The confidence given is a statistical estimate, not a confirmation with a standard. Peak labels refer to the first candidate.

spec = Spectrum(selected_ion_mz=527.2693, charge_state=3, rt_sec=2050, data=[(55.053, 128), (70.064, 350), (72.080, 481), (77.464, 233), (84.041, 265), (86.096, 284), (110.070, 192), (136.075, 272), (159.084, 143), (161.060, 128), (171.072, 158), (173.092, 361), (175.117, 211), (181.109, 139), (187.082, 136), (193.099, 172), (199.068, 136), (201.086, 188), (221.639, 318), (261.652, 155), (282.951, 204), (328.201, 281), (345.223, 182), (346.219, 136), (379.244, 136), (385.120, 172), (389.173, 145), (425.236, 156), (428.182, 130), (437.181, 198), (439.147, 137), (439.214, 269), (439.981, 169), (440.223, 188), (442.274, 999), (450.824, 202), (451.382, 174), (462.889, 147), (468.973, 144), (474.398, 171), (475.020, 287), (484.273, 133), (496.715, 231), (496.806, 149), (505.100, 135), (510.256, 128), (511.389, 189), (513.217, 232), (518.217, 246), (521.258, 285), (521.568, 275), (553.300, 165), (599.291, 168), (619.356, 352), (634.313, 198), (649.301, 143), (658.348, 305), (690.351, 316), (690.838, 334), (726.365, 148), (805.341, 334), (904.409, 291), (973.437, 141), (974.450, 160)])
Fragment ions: [(175.117, "y1"), (345.223, "y3"), (442.274, "y4"), (221.639, "y4++"), (658.348, "y6"), (690.351, "y13++"), (201.086, "b2"), (328.201, "y3-NH3"), (553.300, "y5-H2O"), (805.341, "b8-H2O"), (904.409, "b9-H2O"), (173.092, "a2"), (521.258, "parent-H2O+++"), (70.064, "imm P"), (72.080, "imm V"), (86.096, "imm L/I"), (110.070, "imm H")]
Call: EALDEHGAVSEPVAR
Estimated confidence: highly likely
Mods: none
Theoretical neutral mass: 1578.7638 Da
Explained intensity: 39%
Bond coverage: 5 of 14
Protein: CinA C-terminal domain-containing protein (cinA, I3R2E5)
Protein positions: 71-85
Protein's organism: Haloferax mediterranei

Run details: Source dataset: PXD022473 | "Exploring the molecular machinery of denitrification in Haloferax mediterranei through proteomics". Origin (species): Haloferax mediterranei ATCC 33500. Recorded for this sample: strain: R-4 (ATCC 33500); material: membrane fraction (detergent micelles); genotype: wild type; treatment: anaerobic with 50 mM nitrate (denitrifying); time: 6 days anaerobic incubation; medium: 20% salt water with 0.5% yeast extract; extract: Triton X-100 solubilised membrane proteins; method: reversed-phase peptide LC, positive ESI QTOF, Auto MS/MS. Peptides were produced with trypsin as the protease. The fragmentation method was CID.